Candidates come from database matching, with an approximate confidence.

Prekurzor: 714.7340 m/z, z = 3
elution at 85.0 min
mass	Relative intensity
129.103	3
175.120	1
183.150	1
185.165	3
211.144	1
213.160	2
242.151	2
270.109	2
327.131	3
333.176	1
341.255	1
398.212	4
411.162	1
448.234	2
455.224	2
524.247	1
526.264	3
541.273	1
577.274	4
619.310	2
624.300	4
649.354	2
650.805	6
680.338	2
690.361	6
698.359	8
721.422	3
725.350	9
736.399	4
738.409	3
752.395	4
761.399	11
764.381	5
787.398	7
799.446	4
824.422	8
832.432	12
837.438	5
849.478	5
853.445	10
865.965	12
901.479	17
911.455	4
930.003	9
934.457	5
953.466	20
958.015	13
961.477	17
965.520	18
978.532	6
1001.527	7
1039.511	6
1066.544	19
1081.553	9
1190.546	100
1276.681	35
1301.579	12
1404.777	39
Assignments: 1404.777 y12; 965.520 y18^2; 901.479 y16^2; 853.445 y7; 1081.553 y9; 930.003 y17^2; 752.395 y6; 129.103 y1-H2O; 327.131 int GPGD; 738.409 b8; 185.165 a2; 242.151 int IAG; 270.109 int PGD; 213.160 b2; 541.273 y9^2
Possible peptides:
  VIAGPGDKPLIEVTYQGEKK (probable)
Modified residues: none; Chemical formula: C97H160N24O30; Monoisotopic mass: 2141.1732 Da; Error: +3.2 ppm; Bond coverage: 7 of 19; From protein: Heat shock protein 70, putative (BN1205_021100, A0A0F7V4M1); Organism: Toxoplasma gondii; Precursor neutral mass: 2141.180 Da

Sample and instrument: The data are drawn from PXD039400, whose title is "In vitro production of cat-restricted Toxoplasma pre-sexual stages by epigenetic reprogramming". Species listed for the study: Homo sapiens and Toxoplasma gondii RH. Conditions of this sample: strain: RH AP2XII-1 mAID / AP2XI-2 mAID; material: infected human foreskin fibroblast cells; genotype: AP2XII-1 and AP2XI-2 conditional double knockdown (auxin-inducible degron); treatment: indole-3-acetic acid (AP2 depletion); time: 48 h; medium: DMEM with 10% fetal bovine serum. Digestion of the proteins employed trypsin. The instrument used was Q Exactive HF.